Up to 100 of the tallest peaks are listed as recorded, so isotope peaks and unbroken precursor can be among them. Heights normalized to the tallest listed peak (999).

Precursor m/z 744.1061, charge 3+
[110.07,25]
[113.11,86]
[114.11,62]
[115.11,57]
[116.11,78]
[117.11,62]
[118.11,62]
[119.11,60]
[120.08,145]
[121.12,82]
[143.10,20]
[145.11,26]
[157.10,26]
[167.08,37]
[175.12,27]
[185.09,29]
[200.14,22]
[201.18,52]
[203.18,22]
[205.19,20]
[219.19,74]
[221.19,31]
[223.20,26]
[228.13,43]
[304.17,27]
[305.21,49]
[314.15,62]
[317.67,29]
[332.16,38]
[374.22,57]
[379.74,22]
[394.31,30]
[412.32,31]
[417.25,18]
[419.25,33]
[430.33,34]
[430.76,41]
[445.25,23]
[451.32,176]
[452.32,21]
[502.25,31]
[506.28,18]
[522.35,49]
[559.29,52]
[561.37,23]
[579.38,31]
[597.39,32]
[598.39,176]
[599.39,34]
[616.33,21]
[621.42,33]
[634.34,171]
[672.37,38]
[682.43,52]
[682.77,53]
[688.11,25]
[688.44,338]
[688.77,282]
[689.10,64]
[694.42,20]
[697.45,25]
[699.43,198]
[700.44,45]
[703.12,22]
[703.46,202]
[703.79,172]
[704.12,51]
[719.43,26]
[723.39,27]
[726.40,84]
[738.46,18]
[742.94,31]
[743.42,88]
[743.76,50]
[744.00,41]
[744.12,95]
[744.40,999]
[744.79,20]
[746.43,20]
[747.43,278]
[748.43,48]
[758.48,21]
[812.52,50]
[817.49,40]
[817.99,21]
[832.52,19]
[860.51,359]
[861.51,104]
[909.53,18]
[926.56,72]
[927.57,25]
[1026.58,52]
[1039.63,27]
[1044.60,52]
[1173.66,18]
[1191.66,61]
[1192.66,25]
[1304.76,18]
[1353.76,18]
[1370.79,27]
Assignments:
113.11 reporter
114.11 reporter
115.11 reporter
116.11 reporter
117.11 reporter
118.11 reporter
119.11 reporter
121.12 reporter
157.10 int PS-CO
167.08 int PS-H2O
185.09 int PS
200.14 int LN-CO
228.13 int LN
305.21 cleaved tag
314.15 int PSF-H2O
332.16 int PSF
419.25 b1
445.25 int LPSF
451.32 y1
452.32 y1 iso1
506.28 b2
559.29 int PSFLN
598.39 y2
599.39 y2 iso1
616.33 b3-H2O
634.34 b3
672.37 int PSFLNL
699.43 y3
700.44 y3 iso1
719.43 a4
747.43 b4
748.43 b4 iso1
812.52 y4
832.52 a5
860.51 b5
861.51 b5 iso1
909.53 y5-NH3
926.56 y5
1026.58 b7-H2O
1039.63 y6
1044.60 b7
1173.66 b8-H2O
1191.66 b8
1304.76 b9
1353.76 y9-NH3
1370.79 y9
Ranking:
1. (itraq8)-NSQILPSFLNLTFK(itraq8): confident, 99%
Modified residues: an iTRAQ 8-plex tag on the N-terminus and an iTRAQ 8-plex tag on K14; Elemental formula: C90[13C]14H168N24[15N]2O27; Precursor error: -0.8 ppm; Matched intensity: 45%; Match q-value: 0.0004; Order not shown by the fragments: P6-S7

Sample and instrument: The sample was sourced from Phaeodactylum tricornutum. Recorded for this sample: material: cells. The digestion used trypsin. MS used: LTQ Orbitrap Velos.